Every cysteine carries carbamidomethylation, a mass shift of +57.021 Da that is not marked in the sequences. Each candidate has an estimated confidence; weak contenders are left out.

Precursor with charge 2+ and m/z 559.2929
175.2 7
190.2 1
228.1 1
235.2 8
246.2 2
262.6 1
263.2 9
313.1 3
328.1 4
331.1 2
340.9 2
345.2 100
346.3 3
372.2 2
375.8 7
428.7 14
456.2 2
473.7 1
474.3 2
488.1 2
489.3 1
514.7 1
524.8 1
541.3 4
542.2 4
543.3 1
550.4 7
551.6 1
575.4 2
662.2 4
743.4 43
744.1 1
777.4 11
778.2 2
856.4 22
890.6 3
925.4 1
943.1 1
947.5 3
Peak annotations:
ion	m/z
b8	743.4
y7	777.4
y1	175.2
p-H2O++	550.4
y6	662.2
y9	947.5
a4	313.1
y8	890.6
y7 isotope	778.2
y5	575.4
Hits:
#1 GLGLDSSLEAR | 99%
Formula: C46H80N14O18; Calculated monoisotopic mass: 1116.5775 Da; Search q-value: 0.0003; Protein match: RuvB-like helicase (Os06g0186900, A3B939); Protein positions: 27-37; Neutral mass: 1116.571 Da; Order not fixed by the main ion series: G1-L2, S7-L8, E9-A10

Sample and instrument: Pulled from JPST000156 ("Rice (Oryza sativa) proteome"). Organism of origin: Oryza sativa. Conditions of this sample: material: undifferentiated cultured cells; extract: tryptic digest; fraction: IEF fraction 1. Cleaved with trypsin. Note that the instrument was LTQ Orbitrap. Expect fragment mass errors of up to 0.5 m/z.